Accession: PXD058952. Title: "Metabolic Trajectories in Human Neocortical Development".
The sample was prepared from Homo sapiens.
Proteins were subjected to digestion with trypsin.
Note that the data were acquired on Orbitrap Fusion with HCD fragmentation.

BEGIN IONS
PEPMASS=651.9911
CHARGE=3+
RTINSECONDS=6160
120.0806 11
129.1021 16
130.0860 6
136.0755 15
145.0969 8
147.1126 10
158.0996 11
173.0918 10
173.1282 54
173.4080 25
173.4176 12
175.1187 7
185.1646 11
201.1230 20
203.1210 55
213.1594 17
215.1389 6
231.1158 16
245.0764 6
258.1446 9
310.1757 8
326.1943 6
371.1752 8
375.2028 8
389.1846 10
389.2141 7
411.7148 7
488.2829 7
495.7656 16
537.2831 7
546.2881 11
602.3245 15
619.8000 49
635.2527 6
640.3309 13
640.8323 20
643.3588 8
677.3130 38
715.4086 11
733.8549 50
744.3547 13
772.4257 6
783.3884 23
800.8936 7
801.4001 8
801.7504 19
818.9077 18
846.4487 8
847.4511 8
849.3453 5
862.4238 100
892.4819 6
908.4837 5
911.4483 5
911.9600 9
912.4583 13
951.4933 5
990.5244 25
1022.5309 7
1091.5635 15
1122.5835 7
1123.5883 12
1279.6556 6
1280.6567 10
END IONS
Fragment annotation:
imm. F	120.0806
y(1)	175.1187
int(VL-CO)	185.1646
a(2)	203.1210
int(VL)	213.1594
b(2)	231.1158
int(VSA)	258.1446
b(4)-H2O	371.1752
b(4)	389.1846
y(6) 2+	411.7148
y(10) 2+	619.8000
y(11) 2+	677.3130
y(12) 2+	733.8549
y(13) 2+	783.3884
y(14) 2+	818.9077
y(15) 2+	862.4238
y(16) 2+	911.9600
y(16) 2+ isotope	912.4583
Possible identities: {"MVSAVLN(deam)GMLDQSFRER": "99%"}
Modifications: deamidation on N7; Calculated monoisotopic mass: 1952.9448 Da; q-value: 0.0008; Residues the ladder does not order: G8-D11, Q12-E16